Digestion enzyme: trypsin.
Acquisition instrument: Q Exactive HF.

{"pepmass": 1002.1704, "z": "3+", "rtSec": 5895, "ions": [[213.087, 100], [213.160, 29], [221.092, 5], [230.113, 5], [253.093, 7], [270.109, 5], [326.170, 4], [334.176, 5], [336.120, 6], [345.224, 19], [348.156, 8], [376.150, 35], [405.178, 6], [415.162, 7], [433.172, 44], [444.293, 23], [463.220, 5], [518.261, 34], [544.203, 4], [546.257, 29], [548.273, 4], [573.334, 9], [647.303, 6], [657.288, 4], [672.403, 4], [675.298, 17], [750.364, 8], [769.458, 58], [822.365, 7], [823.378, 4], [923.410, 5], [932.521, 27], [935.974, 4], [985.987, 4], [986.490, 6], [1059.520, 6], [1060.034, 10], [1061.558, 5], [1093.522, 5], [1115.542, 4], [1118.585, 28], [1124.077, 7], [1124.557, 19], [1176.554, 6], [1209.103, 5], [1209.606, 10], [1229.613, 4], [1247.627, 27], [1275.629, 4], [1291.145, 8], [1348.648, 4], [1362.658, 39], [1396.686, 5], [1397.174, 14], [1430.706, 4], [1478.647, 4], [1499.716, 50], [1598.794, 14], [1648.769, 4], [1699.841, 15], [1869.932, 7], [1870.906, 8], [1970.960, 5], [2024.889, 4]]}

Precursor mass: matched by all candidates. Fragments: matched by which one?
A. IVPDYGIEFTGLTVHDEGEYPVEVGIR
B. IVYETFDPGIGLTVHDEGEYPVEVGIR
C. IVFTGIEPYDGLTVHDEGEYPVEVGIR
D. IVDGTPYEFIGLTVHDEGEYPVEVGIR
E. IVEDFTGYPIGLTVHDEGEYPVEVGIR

A, IVPDYGIEFTGLTVHDEGEYPVEVGIR. Matches (b and y ions) = 21 for A, 17 for B, 17 for C, 17 for D and 17 for E.

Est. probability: 0.99
Labelled peaks: y_3+ (345.224), y_4+ (444.293), y_5+ (573.334), y_6+ (672.403), y_7+ (769.458), y_8+ (932.521), y_9+ (1061.558), y_10+ (1118.585), y_11+ (1247.627), y_12+ (1362.658), y_13+ (1499.716), y_13++ (750.364), y_14+ (1598.794), y_15+ (1699.841), y_17+ (1869.932), y_18+ (1970.960), y_18++ (985.987), y_19++ (1059.520), y_22++ (1209.103), y_25++ (1396.686), b_2+ (213.160), y_11-H2O+ (1229.613), y_20-NH3++ (1115.542), int. PD (213.087), int. YG (221.092), int. HD (253.093), int. PVE (326.170), int. YGI (334.176), int. DYG (336.120), int. PDY (376.150), int. PDYG (433.172), int. YGIE (463.220), int. PDYGI (546.257), int. PDYGIE (675.298), y_18++ isotope (986.490), y_22++ isotope (1209.606)